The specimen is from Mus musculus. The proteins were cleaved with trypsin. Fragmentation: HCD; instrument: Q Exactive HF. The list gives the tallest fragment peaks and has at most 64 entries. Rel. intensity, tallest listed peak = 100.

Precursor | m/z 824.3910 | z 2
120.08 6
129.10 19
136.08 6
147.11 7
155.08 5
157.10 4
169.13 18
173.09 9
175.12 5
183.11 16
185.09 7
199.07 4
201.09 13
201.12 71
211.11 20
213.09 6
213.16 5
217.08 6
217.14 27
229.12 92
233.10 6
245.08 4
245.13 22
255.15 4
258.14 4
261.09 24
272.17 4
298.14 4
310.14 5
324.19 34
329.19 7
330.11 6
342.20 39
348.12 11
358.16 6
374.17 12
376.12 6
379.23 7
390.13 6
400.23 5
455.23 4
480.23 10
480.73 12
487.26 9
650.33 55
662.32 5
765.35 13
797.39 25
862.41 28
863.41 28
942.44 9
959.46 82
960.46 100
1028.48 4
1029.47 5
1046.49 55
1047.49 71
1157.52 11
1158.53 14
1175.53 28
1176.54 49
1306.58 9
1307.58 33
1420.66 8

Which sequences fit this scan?
EVLMESPPDYSAGPR
Confidence: firm, 99%

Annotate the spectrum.
175.12 is y1, 272.17 is y2, 329.19 is y3, 400.23 is y4, 487.26 is y5, 650.33 is y6, 765.35 is y7, 862.41 is y8, 959.46 is y9, 480.23 is y9²⁺, 1046.49 is y10, 1175.53 is y11, 1306.58 is y12, 229.12 is b2, 342.20 is b3, 255.15 is y2-NH3, 374.17 is y7-H2O²⁺, 942.44 is y9-NH3, 1028.48 is y10-H2O, 1029.47 is y10-NH3, 1157.52 is y11-H2O, 211.11 is b2-H2O, 324.19 is b3-H2O, 455.23 is b4-H2O, 201.12 is a2, 155.08 is internal-GP, 157.10 is internal-SP-CO, 185.09 is internal-SP, 199.07 is internal-ES-H2O, 213.09 is internal-PD, 213.16 is internal-VL, 217.08 is internal-ES, 217.14 is internal-LM-CO, 233.10 is internal-ME-CO, 245.13 is internal-LM, 261.09 is internal-ME, 310.14 is internal-PPD, 330.11 is internal-MES-H2O, 348.12 is internal-MES, 136.08 is imm. Y, 480.73 is y9²⁺+i, 863.41 is y8+i, 960.46 is y9+i, 1047.49 is y10+i, 1158.53 is y11-H2O+i

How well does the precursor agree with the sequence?
With a calculated m/z of 824.3878, the error comes to +3.9 ppm.

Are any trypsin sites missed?
No missed cleavages.

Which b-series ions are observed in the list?
b2 and b3.